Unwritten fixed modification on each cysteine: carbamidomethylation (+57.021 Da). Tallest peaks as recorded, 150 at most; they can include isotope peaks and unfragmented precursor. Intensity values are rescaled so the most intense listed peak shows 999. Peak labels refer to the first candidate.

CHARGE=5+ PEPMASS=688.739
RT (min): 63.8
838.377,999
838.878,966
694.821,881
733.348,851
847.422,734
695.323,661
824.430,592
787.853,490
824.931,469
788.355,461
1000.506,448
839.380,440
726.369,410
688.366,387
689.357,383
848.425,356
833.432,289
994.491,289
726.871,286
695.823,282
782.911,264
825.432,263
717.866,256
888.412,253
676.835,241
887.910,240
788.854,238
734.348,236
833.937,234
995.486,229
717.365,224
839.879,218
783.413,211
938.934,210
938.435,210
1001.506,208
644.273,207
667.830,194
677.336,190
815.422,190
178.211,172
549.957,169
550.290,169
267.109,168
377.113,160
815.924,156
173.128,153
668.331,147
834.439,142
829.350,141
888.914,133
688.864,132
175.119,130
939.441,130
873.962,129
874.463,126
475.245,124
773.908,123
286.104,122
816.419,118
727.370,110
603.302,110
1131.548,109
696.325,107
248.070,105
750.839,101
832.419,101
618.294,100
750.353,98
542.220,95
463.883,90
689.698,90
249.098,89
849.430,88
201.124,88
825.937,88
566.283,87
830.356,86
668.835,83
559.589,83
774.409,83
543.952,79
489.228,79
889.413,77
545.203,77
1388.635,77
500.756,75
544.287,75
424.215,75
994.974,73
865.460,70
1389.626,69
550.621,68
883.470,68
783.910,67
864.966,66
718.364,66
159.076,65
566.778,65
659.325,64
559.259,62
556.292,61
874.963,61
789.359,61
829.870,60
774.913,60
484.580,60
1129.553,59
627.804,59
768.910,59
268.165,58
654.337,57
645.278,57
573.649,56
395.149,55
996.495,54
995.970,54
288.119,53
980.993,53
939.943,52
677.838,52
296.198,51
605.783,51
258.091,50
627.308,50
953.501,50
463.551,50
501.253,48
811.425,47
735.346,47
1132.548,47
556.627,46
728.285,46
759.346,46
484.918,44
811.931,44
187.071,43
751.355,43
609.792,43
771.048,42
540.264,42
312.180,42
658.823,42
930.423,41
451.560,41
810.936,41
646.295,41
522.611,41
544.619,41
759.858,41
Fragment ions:
175.119  y1
312.180  y2
475.245  y3
603.302  y4
847.422  y6
424.215  y6++
994.491  y7
1131.548  y8
566.283  y8++
646.295  y9++
1388.635  y10
694.821  y10++
463.551  y10+++
759.346  y11++
787.853  y12++
838.377  y13++
559.259  y13+++
887.910  y14++
938.435  y15++
994.974  y16++
267.109  b2
627.308  b10++
676.835  b11++
451.560  b11+++
726.369  b12++
484.580  b12+++
782.911  b13++
833.432  b14++
733.348  y5-NH3
750.839  y11-NH3++
829.870  y13-NH3++
249.098  b2-H2O
540.264  b4-H2O
618.294  b10-H2O++
667.830  b11-H2O++
717.365  b12-H2O++
717.866  b12-NH3++
773.908  b13-H2O++
824.430  b14-H2O++
873.962  b15-H2O++
953.501  b17-NH3++
159.076  internal-TG
173.128  internal-TV-CO
187.071  internal-GE
201.124  internal-TV
258.091  internal-PC
288.119  internal-TGE
395.149  internal-PCH
542.220  internal-PCHF
484.918  b12+++ iso1
559.589  y13+++ iso1
627.804  b10++ iso1
668.331  b11-H2O++ iso1
668.835  b11-H2O++ iso2
677.336  b11++ iso1
677.838  b11++ iso2
695.323  y10++ iso1
695.823  y10++ iso2
696.325  y10++ iso3
718.364  b12-NH3++ iso1
726.871  b12++ iso1
727.370  b12++ iso2
734.348  y5-NH3 iso1
735.346  y5-NH3 iso2
774.409  b13-H2O++ iso1
774.913  b13-H2O++ iso2
783.413  b13++ iso1
783.910  b13++ iso2
788.355  y12++ iso1
788.854  y12++ iso2
789.359  y12++ iso3
824.931  b14-H2O++ iso1
825.432  b14-H2O++ iso2
825.937  b14-H2O++ iso3
833.937  b14++ iso1
834.439  b14++ iso2
838.878  y13++ iso1
839.380  y13++ iso2
839.879  y13++ iso3
848.425  y6 iso1
849.430  y6 iso2
874.463  b15-H2O++ iso1
874.963  b15-H2O++ iso2
888.412  y14++ iso1
888.914  y14++ iso2
889.413  y14++ iso3
938.934  y15++ iso1
939.441  y15++ iso2
939.943  y15++ iso3
995.486  y7 iso1
996.495  y7 iso2
1132.548  y8 iso1
Peptide call: EHKYKAEEHTVVLTVTGEPCHFPFQYHR
P(correct): 0.99
Calculated mass: 3438.6568 Da

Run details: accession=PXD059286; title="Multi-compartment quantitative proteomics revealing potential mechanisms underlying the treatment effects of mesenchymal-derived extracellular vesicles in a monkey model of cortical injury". Biological source: Macaca mulatta. Sample details: material: depleted plasma; health: cortical injury of primary motor cortex; time: 14 days after injury (before second infusion). The peptides come from proteins digested with trypsin. Spectra were acquired by HCD fragmentation; the instrument was Orbitrap Fusion Lumos.